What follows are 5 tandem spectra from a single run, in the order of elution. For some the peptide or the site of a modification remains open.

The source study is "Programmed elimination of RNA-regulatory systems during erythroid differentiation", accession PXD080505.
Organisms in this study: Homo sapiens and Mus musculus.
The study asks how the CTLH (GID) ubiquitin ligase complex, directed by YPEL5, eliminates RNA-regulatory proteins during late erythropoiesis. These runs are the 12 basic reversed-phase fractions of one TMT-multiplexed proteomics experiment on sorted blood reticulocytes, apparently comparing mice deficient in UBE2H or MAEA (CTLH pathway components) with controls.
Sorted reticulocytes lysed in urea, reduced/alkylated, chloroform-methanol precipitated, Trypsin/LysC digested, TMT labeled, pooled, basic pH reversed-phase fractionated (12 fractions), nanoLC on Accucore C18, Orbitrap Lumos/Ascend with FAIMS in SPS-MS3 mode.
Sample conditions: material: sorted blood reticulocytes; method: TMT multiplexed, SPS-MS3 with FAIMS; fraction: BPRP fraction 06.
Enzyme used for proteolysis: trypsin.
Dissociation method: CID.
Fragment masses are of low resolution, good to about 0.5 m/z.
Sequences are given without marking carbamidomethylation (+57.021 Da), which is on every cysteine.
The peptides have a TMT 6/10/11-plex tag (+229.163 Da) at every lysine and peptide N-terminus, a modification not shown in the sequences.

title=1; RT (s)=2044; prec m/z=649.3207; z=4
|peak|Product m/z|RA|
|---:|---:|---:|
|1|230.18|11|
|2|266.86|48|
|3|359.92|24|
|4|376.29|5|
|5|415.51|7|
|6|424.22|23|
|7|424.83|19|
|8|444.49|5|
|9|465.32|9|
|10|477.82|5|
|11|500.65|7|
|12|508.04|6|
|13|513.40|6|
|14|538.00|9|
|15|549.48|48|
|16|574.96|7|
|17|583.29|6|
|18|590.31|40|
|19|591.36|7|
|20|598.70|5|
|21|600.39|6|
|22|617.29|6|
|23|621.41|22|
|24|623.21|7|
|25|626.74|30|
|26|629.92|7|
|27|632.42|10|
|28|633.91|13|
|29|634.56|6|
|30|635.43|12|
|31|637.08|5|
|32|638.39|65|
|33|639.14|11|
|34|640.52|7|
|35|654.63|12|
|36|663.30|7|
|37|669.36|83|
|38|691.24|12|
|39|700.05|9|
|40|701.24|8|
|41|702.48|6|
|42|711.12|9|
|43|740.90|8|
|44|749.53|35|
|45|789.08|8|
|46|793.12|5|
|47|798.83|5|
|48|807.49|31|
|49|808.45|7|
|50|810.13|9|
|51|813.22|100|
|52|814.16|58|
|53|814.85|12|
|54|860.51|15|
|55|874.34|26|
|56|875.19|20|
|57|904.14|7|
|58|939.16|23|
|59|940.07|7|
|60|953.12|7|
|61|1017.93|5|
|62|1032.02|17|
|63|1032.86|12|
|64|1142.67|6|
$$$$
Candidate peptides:
#1 GSSETPATDVFSSTEEGEKR and a sodium ion in place of a proton (+21.982 Da), position not fixed by the fragments, probable
Marked peaks:
266.86 y2 2+
359.92 y4 2+
424.22 y5 2+
549.48 b9 2+
590.31 b4
591.36 b4 iso1
598.70 b10 2+
635.43 y15 3+
669.36 y16 3+
691.24 b5
700.05 y10 2+
749.53 y11 2+
810.13 b14 2+
874.34 b15 2+
904.14 y14 2+
939.16 b16 2+
1032.02 b18 2+

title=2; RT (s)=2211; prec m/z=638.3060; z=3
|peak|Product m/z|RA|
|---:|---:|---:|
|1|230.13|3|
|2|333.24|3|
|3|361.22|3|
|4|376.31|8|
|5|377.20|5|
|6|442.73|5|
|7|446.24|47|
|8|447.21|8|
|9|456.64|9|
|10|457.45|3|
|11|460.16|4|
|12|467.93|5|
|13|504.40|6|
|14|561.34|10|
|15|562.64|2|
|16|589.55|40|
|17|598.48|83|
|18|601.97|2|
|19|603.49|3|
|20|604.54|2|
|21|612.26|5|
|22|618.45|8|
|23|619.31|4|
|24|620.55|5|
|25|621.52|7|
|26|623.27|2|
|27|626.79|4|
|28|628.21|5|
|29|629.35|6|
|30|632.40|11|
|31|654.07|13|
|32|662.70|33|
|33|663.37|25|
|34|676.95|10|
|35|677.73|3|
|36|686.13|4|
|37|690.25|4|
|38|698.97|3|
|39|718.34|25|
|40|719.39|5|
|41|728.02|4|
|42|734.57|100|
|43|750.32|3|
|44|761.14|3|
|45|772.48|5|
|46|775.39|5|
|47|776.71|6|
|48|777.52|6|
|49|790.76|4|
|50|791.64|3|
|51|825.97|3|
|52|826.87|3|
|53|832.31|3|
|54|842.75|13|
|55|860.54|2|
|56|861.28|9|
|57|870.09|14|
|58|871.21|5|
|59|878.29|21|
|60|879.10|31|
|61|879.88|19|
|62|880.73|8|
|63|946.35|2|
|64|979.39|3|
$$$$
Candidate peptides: no confident match

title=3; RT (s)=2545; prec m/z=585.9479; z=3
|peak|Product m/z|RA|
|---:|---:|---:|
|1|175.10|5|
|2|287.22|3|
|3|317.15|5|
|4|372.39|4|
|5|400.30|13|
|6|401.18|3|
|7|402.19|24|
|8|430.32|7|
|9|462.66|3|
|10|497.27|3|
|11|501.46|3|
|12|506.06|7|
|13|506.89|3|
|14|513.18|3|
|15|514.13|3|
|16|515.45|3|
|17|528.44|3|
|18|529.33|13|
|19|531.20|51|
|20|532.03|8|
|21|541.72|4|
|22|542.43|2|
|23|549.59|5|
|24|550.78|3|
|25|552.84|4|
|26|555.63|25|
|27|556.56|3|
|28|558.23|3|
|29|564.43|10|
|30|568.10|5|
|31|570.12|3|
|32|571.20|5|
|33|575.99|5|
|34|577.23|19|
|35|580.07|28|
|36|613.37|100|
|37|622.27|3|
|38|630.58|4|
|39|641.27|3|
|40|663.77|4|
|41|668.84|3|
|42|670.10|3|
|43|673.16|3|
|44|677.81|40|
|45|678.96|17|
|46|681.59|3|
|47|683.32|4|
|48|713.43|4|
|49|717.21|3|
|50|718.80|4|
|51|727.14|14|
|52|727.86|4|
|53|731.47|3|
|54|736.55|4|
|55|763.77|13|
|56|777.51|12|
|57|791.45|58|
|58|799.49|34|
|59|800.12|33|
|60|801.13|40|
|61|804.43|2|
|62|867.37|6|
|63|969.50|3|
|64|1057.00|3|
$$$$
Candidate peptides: no confident match

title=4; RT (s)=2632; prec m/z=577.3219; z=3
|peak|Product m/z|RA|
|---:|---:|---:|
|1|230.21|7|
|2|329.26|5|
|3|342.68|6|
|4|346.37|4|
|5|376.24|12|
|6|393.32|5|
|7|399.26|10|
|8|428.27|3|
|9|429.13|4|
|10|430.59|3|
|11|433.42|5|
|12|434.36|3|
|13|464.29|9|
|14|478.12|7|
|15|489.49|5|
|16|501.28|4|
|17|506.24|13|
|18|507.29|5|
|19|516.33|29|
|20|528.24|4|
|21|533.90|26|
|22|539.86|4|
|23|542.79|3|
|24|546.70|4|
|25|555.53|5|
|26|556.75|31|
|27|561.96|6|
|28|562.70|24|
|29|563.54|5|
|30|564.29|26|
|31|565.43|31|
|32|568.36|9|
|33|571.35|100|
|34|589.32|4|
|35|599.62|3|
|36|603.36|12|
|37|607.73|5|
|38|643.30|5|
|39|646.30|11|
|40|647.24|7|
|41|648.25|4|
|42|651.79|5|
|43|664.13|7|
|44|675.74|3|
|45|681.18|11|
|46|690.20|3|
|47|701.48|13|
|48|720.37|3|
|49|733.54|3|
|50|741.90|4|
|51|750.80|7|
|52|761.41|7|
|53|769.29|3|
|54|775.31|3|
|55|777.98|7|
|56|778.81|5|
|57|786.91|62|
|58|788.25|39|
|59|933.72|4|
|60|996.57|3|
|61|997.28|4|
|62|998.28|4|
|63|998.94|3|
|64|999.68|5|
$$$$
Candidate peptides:
#1 VVVYGGEGDNLK and a sodium ion in place of a proton (+21.982 Da), position not fixed by the fragments, probable
Marked peaks:
329.26 b1
376.24 y1
399.26 y5 2+
428.27 b2
489.49 y2
564.29 b9 2+
571.35 parent-H2O 3+
603.36 y3
651.79 y10 2+
701.48 y11 2+

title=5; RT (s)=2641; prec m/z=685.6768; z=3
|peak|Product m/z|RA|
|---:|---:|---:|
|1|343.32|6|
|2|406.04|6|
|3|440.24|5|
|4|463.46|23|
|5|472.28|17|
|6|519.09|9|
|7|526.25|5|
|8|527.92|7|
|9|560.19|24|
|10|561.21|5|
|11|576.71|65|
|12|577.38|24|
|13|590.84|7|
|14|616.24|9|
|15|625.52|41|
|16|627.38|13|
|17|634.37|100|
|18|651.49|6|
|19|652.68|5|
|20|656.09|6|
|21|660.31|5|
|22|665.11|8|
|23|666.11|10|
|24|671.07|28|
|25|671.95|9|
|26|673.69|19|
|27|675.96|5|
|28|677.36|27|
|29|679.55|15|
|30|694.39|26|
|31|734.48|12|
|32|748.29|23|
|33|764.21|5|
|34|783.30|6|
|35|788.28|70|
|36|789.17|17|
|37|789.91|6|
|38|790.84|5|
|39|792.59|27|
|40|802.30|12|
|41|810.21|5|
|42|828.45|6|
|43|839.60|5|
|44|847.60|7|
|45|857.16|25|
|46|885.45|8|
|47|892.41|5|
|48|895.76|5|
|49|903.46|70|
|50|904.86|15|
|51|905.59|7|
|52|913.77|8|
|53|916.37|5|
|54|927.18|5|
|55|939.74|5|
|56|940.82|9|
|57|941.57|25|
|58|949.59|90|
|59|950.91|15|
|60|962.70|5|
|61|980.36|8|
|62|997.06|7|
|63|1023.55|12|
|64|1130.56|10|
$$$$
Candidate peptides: unidentified